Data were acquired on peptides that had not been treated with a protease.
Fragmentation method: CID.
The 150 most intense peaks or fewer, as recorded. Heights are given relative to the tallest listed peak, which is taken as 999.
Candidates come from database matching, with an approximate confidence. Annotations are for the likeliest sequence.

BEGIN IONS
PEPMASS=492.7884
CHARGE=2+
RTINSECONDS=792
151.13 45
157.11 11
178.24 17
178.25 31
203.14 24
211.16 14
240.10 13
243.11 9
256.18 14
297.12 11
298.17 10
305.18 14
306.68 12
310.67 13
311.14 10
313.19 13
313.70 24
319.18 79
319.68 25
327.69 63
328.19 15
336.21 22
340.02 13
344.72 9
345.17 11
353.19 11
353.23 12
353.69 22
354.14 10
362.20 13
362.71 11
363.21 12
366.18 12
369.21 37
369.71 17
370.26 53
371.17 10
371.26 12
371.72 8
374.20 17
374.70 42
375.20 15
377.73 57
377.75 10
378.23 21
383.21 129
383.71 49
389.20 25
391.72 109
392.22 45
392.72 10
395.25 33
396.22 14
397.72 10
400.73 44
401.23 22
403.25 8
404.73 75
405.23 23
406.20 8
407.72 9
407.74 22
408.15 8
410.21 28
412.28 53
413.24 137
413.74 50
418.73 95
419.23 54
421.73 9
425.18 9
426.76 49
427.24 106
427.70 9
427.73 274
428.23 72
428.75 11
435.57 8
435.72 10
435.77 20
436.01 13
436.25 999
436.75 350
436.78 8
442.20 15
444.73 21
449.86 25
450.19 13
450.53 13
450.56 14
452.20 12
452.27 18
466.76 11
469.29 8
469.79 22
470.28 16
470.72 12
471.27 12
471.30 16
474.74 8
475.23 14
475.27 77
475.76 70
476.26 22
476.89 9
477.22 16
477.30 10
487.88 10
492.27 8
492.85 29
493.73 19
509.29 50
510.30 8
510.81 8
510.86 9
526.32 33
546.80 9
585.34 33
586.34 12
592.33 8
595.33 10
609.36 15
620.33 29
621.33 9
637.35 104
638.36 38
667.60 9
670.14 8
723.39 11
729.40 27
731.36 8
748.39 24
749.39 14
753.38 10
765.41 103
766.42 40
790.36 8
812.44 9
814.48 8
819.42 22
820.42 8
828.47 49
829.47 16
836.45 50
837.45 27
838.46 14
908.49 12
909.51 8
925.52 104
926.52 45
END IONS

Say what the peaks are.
[(203.14, "y2 +AL"), (729.40, "y7"), (828.47, "y8 +V"), (256.18, "b2 +RV"), (412.28, "b3 +R"), (526.32, "b5 +GG"), (327.69, "b6(2+) +Q"), (391.72, "b7(2+) +Q"), (427.24, "b8(2+) +A"), (313.19, "y3-18"), (395.25, "b3-17"), (452.27, "b4-17"), (509.29, "b5-17"), (637.35, "b6-17"), (319.18, "b6-17(2+)"), (765.41, "b7-17"), (383.21, "b7-17(2+)"), (836.45, "b8-17"), (418.73, "b8-17(2+)"), (243.11, "int. GGQ"), (371.17, "int. GGQQ"), (319.68, "b6-17(2+) 13C"), (328.19, "b6(2+) 13C"), (383.71, "b7-17(2+) 13C"), (392.22, "b7(2+) 13C"), (419.23, "b8-17(2+) 13C"), (510.30, "b5-17 13C"), (638.36, "b6-17 13C"), (766.42, "b7-17 13C"), (829.47, "y8 13C"), (837.45, "b8-17 13C"), (838.46, "b8-17 13C2")]

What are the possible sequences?
RVRGGQQAL [0.99]

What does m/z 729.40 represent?
Ion y7 is the peak at m/z 729.40: the last 7 residues (RGGQQAL), charge 1+.

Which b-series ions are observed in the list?
b2, b3, b5, b6, b7 and b8.

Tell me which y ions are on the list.
y2, y7 and y8.

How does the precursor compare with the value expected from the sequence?
Calculation gives m/z 492.7885, hence an error of -0.2 ppm.